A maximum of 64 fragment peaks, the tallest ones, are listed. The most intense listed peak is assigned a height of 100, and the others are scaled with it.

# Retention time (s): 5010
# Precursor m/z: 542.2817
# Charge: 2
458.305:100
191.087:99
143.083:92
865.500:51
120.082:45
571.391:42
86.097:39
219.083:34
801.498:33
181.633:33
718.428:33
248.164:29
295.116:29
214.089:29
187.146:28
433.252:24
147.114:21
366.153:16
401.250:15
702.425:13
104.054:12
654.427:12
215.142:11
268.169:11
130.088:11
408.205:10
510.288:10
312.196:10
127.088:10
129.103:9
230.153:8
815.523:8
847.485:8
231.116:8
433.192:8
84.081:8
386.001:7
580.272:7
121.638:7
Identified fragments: y1 = 147.114, y2 = 248.164, y4 = 458.305, y5 = 571.391, y6 = 718.428, y7 = 865.500, y7^2+ = 433.252, b2 = 219.083, b3 = 366.153, y1-18 = 129.103, y1-17 = 130.088, y2-18 = 230.153, y6-64 = 654.427, y7-64 = 801.498, y7-18 = 847.485, y7-64^2+ = 401.250, a2 = 191.087, precursor-64^2+ = 510.288, int IT-28 = 187.146, int IT = 215.142, int FM(+15.99) = 295.116, int PIT = 312.196, Imm-K-17 = 84.081, Imm-L/I = 86.097, Imm-M = 104.054, Imm-F = 120.082
Proposed sequence: SMFM(+15.99)IPITK [almost certain]
Molecular formula: C49H82N10O13S2 | Bond coverage: 6 of 8 | Neutral mass: 1082.549 Da

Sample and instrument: The material is from Arabidopsis thaliana. Experimental condition: genotype: DCS2 overexpression (YFP tag); treatment: immunoprecipitation bait DCS2 (YFP tag). The peptides result from digestion with trypsin. Instrument = Orbitrap Fusion; fragmentation = HCD.